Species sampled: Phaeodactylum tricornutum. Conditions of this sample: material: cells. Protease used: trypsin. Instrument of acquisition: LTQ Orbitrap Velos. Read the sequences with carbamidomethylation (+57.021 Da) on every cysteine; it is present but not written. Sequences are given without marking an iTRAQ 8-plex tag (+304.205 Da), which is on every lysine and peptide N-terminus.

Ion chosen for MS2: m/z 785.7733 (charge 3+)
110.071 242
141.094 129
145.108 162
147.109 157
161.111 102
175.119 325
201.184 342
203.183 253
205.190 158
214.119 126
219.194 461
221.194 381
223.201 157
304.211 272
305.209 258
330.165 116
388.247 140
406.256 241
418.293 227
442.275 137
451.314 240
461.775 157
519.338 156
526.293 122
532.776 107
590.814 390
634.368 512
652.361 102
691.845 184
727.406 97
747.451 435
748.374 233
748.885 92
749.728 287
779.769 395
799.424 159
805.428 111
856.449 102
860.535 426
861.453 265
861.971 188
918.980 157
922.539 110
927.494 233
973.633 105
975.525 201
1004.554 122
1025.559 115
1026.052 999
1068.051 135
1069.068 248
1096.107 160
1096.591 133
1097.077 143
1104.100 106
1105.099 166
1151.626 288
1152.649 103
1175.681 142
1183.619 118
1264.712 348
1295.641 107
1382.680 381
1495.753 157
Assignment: TIDLLISDEEWEKR, 99%
Modified residues: only the fixed ones
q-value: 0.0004
Protein match: dihydroxy-acid dehydratase (PHATRDRAFT_20547, B7G0B2)
Location: 508-521
Organism: Phaeodactylum tricornutum
Precursor neutral mass: 2354.298 Da
Fragment matches: 175.119: y1, 304.211: y2(2+), 305.209: intact tag, 406.256: b1, 461.775: y4(2+), 519.338: b2, 526.293: y5(2+), 590.814: y6(2+), 634.368: b3, 691.845: y8(2+), 747.451: b4, 748.374: y9(2+), 779.769: prec-H2O(3+), 860.535: b5, 918.980: y12(2+), 922.539: y4, 973.633: b6, 975.525: y13(2+), 1175.681: b8, 1295.641: y7, 1382.680: y8, 1495.753: y9